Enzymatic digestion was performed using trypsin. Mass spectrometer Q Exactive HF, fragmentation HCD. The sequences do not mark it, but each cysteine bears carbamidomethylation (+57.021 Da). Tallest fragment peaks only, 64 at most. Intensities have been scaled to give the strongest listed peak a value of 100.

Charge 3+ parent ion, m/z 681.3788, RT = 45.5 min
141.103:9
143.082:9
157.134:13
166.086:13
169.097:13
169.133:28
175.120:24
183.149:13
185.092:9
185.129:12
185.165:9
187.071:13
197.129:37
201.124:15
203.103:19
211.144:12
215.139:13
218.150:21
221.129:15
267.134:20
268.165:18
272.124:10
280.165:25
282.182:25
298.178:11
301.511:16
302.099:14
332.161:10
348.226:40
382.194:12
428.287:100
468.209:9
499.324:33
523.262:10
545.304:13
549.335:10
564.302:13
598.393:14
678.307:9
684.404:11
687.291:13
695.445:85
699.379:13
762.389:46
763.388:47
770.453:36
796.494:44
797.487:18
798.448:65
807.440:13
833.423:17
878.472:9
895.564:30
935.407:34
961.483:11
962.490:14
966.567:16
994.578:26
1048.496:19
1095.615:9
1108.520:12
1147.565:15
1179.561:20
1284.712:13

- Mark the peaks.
  218.150 y(2) +AK, 428.287 y(4) +PL, 499.324 y(5) +A, 598.393 y(6) +V, 695.445 y(7) +P, 348.226 y(7)^2, 796.494 y(8) +T, 895.564 y(9) +V, 678.307 b(6), 935.407 b(8) +QE, 468.209 b(8)^2, 1048.496 b(9) +L, 1147.565 b(10) +V, 201.124 y(2)-NH3, 221.129 a(2), 268.165 int(PVA), 280.165 int(VTP-H2O), 282.182 int(APL), 298.178 int(VTP), 302.099 int(EGD)

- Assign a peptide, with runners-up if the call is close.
  FTKEGDQELVVTPVAPLAK
Confidence: near certain
Close rivals: none